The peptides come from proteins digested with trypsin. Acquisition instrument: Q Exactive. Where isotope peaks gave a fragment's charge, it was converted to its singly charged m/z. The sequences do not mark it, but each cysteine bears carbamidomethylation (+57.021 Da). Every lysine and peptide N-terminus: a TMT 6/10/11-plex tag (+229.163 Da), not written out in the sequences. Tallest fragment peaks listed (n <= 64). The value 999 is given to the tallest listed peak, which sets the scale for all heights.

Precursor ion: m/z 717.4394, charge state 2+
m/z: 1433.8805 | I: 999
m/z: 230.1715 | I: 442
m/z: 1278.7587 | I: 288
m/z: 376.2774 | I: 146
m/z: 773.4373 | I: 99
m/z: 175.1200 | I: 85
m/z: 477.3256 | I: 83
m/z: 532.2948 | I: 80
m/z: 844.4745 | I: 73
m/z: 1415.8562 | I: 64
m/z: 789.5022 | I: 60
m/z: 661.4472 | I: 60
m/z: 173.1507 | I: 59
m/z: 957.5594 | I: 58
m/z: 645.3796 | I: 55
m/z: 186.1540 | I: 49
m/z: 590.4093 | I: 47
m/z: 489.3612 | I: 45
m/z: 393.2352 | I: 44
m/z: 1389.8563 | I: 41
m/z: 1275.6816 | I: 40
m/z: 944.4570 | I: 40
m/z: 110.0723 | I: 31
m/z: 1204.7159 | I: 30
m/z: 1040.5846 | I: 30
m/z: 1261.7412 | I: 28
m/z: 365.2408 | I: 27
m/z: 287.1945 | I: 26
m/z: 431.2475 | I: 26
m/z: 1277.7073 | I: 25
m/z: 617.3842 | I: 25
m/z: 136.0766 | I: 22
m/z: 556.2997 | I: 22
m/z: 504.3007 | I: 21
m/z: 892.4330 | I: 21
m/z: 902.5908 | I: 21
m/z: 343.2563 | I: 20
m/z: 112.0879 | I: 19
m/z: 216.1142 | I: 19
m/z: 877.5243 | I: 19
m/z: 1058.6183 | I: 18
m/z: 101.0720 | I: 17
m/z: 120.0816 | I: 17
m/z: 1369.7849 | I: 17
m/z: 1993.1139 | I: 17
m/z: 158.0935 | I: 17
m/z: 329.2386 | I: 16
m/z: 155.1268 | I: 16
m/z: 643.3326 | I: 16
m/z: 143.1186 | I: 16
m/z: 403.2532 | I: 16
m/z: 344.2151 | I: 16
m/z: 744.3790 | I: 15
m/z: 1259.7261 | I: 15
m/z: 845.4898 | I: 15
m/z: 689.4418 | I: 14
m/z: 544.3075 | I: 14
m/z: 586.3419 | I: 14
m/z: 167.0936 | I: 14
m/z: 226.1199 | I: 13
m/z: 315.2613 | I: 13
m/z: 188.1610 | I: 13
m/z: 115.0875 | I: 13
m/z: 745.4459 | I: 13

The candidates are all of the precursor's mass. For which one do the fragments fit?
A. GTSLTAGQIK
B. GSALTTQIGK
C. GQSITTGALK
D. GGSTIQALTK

GGSTIQALTK, option D. Matched b and y fragment ions: 4 for A, 3 for B, 4 for C and 15 for D.

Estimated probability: 99%
Annotated peaks:
* 376.2774 = y1
* 477.3256 = y2
* 590.4093 = y3
* 661.4472 = y4
* 789.5022 = y5
* 902.5908 = y6
* 287.1945 = b1
* 344.2151 = b2
* 431.2475 = b3
* 532.2948 = b4
* 645.3796 = b5
* 773.4373 = b6
* 844.4745 = b7
* 957.5594 = b8
* 1058.6183 = b9
* 403.2532 = a3
* 504.3007 = a4
* 617.3842 = a5
* 745.4459 = a6
* 1433.8805 = precursor
* 101.0720 = imm. Q
* 230.1715 = intact tag